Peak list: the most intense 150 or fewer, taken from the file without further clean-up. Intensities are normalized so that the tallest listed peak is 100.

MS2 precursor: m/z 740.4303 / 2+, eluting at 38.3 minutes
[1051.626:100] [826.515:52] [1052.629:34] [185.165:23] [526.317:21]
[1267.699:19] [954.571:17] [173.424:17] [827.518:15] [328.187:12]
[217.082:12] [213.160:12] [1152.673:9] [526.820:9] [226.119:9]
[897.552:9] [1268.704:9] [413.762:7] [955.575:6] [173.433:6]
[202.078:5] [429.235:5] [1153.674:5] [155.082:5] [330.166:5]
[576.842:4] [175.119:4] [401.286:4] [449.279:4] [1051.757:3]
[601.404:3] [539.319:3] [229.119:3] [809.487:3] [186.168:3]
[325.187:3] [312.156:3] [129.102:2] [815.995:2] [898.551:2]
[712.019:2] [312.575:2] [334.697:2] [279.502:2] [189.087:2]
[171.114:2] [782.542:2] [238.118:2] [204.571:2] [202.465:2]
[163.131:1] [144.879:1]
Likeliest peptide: VLDTPGAPQSLIIR
Confidence: very high
Mods: none; Precursor error: +0.2 ppm; Intensity explained: 88%; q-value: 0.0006
Identified fragments: y10 1051.626; y7 826.515; y10 isotope 1052.629; a2 185.165; y10 2+ 526.317; y12 1267.699; y9 954.571; y7 isotope 827.518; b3 328.187; int. DT 217.082; b2 213.160; y11 1152.673; y10 2+ isotope 526.820; int. PQ 226.119; y8 897.552; y12 isotope 1268.704; y7 2+ 413.762; y9 isotope 955.575; b4 429.235; y11 isotope 1153.674; int. PG 155.082; int. LDT 330.166; y11 2+ 576.842; y1 175.119; y3 401.286; y8 2+ 449.279; y5 601.404; int. PQSLI 539.319; int. LD 229.119; y7-NH3 809.487; a2 isotope 186.168; int. LDT-H2O 312.156; y8 isotope 898.551; int. DT-CO 189.087

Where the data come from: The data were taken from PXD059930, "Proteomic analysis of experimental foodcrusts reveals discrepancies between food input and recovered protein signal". Protease used: trypsin. Acquisition: HCD on Orbitrap Fusion.